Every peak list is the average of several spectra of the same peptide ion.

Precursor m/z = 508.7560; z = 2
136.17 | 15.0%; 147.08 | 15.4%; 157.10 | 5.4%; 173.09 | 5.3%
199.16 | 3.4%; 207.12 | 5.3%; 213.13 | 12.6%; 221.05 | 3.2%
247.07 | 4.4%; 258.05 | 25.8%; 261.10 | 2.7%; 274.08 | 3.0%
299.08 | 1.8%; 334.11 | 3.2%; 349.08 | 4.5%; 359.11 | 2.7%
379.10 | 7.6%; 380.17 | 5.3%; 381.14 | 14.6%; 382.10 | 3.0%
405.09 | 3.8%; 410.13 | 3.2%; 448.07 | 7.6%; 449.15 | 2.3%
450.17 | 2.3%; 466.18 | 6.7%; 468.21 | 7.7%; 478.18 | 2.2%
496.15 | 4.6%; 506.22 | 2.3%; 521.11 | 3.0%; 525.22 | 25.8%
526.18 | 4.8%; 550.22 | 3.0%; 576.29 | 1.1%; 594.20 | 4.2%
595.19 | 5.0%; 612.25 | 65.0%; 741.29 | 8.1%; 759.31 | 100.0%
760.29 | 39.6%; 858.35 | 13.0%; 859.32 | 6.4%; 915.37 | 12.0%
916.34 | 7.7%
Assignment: TGVFSGSYAK (prob. 0.99)
Modified residues: none; Share of listed intensity explained: 78%; Bonds covered: 8 of 9; Stretches of unproven order: Y8-A9
Peak assignments:
136.17  imm. Y
147.08  y1
258.05  b3
381.14  y3
382.10  y3 iso1
405.09  b4
468.21  y4
525.22  y5
526.18  y5 iso1
594.20  y6-H2O
595.19  y6-NH3
612.25  y6
741.29  y7-H2O
759.31  y7
760.29  y7 iso1
858.35  y8
859.32  y8 iso1
915.37  y9
916.34  y9 iso1

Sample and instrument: This sample is of Zea mays origin. Frag. method: HCD. Fragments were measured at unit resolution, so match them within 0.5 m/z.